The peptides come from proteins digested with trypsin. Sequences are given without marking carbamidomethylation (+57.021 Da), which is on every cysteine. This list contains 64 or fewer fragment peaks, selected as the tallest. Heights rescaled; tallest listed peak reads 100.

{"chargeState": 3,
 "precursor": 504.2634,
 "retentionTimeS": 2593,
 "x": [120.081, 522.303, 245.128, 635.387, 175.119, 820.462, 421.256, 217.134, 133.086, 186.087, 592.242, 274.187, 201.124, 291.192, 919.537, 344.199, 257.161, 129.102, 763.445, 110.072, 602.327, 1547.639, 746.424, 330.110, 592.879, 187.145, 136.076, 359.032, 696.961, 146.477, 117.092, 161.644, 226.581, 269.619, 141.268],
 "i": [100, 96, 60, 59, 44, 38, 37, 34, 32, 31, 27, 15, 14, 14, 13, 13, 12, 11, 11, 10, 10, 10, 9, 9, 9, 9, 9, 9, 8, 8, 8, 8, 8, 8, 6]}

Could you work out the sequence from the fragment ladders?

Precursor m/z 504.2634, charge 3+, neutral mass 1509.768 Da.

Reading the y ions from the C-terminus, with water plus a proton (19.018) as the start:
y1 175.119: +156.101 = R
y2 274.187: +99.068 = V
y3 421.256: +147.069 = F
y4 522.303: +101.047 = T
y5 635.387: +113.084 = L/I
y6 763.445: +128.058 = Q
y7 820.462: +57.017 = G
y8 919.537: +99.075 = V
What is left from the last y ion to MH+: 591.24 = an unassigned stretch

Combined: <591.24>VGQLTFVR. These steps give only the mass of each gap. Each L may be isoleucine.

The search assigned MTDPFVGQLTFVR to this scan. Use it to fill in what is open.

MTDPF weighs 591.236, for the gap of 591.24.
Total: 1509.765 Da calculated, 1509.768 Da from the precursor.

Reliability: 99%
Ions assigned: 175.12 y1+; 274.19 y2+; 421.26 y3+; 522.30 y4+; 635.39 y5+; 763.45 y6+; 820.46 y7+; 919.54 y8+; 592.24 b5+; 257.16 y2-NH3+; 746.42 y6-NH3+; 330.11 b3-H2O+; 186.09 GQ internal; 217.13 PF-CO internal; 245.13 PF internal; 344.20 PFV internal; 120.08 imm F